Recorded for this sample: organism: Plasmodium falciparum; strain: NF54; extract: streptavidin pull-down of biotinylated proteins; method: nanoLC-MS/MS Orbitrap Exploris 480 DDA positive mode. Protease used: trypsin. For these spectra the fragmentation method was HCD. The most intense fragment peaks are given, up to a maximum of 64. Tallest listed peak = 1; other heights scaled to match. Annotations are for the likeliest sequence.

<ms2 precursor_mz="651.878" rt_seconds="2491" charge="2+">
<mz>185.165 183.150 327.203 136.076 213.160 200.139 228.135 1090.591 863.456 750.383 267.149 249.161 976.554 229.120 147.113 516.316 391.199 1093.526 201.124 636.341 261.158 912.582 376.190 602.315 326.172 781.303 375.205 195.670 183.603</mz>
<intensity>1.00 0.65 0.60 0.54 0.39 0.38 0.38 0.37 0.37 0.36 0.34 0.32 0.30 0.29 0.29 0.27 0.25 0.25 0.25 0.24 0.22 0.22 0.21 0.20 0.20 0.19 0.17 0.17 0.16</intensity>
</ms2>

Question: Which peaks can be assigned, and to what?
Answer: y1 +K (147.11), y2 +N (261.16), y3 +D (376.19), y5 +FL (636.34), y6 +N (750.38), y7 +I (863.46), y8 +I (976.55), y9 +N (1090.59), b2 +VI (213.16), b3 +N (327.20), a2 (185.17), IN-CO internal (200.14), LD-CO internal (201.12), IN internal (228.14), LD internal (229.12), INF internal (375.21)

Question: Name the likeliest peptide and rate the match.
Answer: VINIINFLDNK
Reliability: 99%
Close rivals: none in contention

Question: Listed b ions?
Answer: b2 and b3.

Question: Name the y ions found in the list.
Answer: y1, y2, y3, y5, y6, y7, y8 and y9.